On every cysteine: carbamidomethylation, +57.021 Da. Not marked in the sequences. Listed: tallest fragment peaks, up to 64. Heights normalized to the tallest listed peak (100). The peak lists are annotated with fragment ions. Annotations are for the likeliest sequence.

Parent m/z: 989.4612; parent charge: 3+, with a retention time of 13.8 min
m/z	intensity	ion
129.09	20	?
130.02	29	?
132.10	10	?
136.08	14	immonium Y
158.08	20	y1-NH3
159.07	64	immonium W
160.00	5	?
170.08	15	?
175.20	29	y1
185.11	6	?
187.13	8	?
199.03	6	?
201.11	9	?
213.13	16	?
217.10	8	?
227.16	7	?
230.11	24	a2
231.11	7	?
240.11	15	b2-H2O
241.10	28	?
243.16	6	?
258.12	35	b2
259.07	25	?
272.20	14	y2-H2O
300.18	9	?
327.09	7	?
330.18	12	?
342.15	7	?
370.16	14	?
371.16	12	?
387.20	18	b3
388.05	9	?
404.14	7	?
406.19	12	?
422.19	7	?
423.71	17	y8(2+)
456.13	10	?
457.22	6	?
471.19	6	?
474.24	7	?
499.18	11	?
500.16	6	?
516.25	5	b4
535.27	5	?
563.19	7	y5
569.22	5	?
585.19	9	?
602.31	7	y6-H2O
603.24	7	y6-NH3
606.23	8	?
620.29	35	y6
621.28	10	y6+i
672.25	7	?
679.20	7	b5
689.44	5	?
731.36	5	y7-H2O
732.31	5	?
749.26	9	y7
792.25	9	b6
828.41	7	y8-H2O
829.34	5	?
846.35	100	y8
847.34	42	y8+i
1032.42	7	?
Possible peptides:
- WAEEYLEQSEEKLWLGEPEGTATDR (0.90)
Formula: C131H192N32O47; Monoisotopic mass: 2965.3618 Da; Mass error: +0.0 ppm; Observed mass: 2965.362 Da

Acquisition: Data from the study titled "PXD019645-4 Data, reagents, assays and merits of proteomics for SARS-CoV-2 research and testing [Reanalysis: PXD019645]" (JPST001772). Enzyme used for proteolysis: trypsin. MS used: Orbitrap Fusion Lumos. MS2 resolution: low (0.5 m/z tolerance).